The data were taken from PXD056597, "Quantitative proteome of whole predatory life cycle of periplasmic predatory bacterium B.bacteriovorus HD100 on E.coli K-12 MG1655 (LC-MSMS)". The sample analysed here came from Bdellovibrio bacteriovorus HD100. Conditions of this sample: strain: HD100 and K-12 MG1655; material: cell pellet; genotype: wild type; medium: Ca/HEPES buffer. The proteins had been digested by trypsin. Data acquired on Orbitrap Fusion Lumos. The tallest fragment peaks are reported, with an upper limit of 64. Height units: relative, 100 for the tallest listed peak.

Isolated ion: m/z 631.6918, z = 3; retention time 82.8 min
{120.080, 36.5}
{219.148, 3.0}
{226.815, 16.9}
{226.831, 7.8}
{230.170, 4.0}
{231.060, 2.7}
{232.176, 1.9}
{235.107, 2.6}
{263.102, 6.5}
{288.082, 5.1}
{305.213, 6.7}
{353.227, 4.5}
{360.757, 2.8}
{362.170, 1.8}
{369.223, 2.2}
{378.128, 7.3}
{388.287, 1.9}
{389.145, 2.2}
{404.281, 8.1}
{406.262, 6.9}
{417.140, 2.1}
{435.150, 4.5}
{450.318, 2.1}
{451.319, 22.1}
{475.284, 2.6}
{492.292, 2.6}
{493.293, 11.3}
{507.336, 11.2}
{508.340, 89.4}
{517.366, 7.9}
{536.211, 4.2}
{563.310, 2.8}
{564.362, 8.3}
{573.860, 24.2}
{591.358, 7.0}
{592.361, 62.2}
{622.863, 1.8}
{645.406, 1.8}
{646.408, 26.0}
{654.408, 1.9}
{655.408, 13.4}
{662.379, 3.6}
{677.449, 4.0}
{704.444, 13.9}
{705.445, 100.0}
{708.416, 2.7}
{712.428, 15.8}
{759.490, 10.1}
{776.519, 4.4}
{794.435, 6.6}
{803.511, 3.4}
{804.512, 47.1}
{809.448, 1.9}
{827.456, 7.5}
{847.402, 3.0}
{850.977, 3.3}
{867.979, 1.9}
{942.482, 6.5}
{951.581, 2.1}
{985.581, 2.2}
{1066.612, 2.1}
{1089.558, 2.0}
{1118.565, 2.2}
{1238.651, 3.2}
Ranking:
* [TMTpro]-TSVLVFDDGFGK[TMTpro] (0.99)
Modifications: a TMTpro tag on the N-terminus and a TMTpro tag on K12
Elemental formula: C75[13C]14H139N15[15N]4O25
Monoisotopic mass: 1892.0541 Da
Error: -0.3 ppm
Bond coverage: 11 of 11
Species: Bdellovibrio bacteriovorus
Precursor neutral mass: 1892.054 Da
Order taken from the database: none
Ions assigned:
  120.080 immonium F
  231.060 DD internal
  235.107 FD-CO internal
  263.102 FD internal
  288.082 DDG internal
  305.213 tag ion
  362.170 VFD internal
  378.128 FDD internal
  406.262 b1
  435.150 FDDG internal
  451.319 y1
  475.284 b2-H2O
  493.293 b2
  508.340 y2
  564.362 a3
  592.361 b3
  655.408 y3
  677.449 a4
  705.445 b4
  712.428 y4
  776.519 a5
  804.512 b5
  809.448 y5-H2O
  827.456 y5
  942.482 y6
  951.581 b6
  1066.612 b7
  1089.558 y7
  1238.651 b9